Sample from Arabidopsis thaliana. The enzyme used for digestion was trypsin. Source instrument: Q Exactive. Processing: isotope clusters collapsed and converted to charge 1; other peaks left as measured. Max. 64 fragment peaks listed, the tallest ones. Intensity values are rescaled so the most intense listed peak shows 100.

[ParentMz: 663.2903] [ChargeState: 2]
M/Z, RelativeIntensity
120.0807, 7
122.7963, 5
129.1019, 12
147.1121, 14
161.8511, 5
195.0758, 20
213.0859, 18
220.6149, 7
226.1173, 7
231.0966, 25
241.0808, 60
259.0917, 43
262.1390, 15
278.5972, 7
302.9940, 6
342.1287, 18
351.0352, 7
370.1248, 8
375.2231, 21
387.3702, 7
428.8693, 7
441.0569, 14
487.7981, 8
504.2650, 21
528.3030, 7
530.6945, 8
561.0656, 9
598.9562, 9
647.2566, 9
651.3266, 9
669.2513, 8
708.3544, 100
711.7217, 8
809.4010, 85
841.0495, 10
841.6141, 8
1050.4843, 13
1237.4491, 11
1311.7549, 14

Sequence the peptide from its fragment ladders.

Converting the precursor at m/z 663.2903 (2+) to neutral mass gives 1324.566 Da.

y-ion ladder, read starting at the C-terminus, from H2O plus a proton (19.018):
y1 147.1121: +128.0943 = K
y2 262.1390: +115.0269 = D
y3 375.2231: +113.0841 = L/I
y4 504.2650: +129.0419 = E
y5 651.3266: +147.0616 = F
y6 708.3544: +57.0278 = G
y7 809.4010: +101.0466 = T
Delta mass, final y ion to intact peptide (MH+): 516.17 = residues left unassigned

Reading, N- to C-terminus: {516.17}TGFELDK (unresolved stretches are given as masses). L stands for leucine or isoleucine, which have the same mass.

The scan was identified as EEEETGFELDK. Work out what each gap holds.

516.17 = EEEE (calculated 516.170)
Whole peptide: calculated 1324.567 Da, measured 1324.566.

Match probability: 99%
Ion assignments:
y1: 147.1121
y2: 262.1390
y3: 375.2231
y4: 504.2650
y5: 651.3266
y6: 708.3544
y7: 809.4010
b2: 259.0917
y1-H2O: 129.1019
b2-H2O: 241.0808
b3-H2O: 370.1248
a2: 231.0966
Imm-F: 120.0807